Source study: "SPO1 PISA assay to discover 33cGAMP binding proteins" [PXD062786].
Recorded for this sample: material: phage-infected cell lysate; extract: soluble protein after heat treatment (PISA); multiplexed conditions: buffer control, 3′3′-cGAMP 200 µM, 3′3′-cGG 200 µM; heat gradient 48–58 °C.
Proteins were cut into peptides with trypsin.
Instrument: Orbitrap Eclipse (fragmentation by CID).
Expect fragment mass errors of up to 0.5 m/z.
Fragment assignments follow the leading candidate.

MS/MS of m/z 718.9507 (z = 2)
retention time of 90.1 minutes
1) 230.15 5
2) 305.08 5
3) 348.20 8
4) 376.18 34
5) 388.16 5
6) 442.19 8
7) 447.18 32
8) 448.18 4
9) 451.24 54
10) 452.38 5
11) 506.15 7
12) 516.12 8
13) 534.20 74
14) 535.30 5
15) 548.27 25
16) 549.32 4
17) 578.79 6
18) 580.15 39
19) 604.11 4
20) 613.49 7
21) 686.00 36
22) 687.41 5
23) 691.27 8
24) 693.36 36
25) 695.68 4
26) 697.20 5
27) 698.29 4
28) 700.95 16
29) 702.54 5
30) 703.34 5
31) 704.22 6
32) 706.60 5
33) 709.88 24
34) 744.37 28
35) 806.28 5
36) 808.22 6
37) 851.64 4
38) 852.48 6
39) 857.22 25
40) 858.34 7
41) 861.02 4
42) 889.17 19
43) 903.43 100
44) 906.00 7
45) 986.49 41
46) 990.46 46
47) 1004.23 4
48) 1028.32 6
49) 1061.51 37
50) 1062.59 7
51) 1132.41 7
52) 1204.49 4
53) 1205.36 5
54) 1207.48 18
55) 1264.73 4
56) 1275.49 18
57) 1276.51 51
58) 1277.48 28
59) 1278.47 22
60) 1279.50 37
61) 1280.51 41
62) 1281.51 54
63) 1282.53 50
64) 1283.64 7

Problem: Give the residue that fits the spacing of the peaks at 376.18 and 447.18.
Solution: The gap amounts to 71.00; the matching residue is alanine (A) at residue mass 71.04.

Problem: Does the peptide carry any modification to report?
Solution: Yes, the peptide is modified: a TMTpro tag on the N-terminus and a TMTpro tag on K8.

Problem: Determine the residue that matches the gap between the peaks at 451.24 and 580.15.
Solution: That is a gap of 128.91, so it matches glutamate (E) (residue mass 129.04).

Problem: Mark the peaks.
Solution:
348.20 a1
376.18 b1
447.18 b2
448.18 b2 13C
451.24 y1
506.15 a3
516.12 b3-H2O
534.20 b3
535.30 b3 13C
580.15 y2
693.36 y3
709.88 parent-H2O 2+
744.37 b5
903.43 y5
986.49 b7
990.46 y6
1061.51 y7
1062.59 y7 13C

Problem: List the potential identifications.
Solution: (+304.21)-AASPIIEK(+304.21)
Probability correct: 99%

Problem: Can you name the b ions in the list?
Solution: b1, b2, b3, b5 and b7.

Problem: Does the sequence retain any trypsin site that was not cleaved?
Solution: None.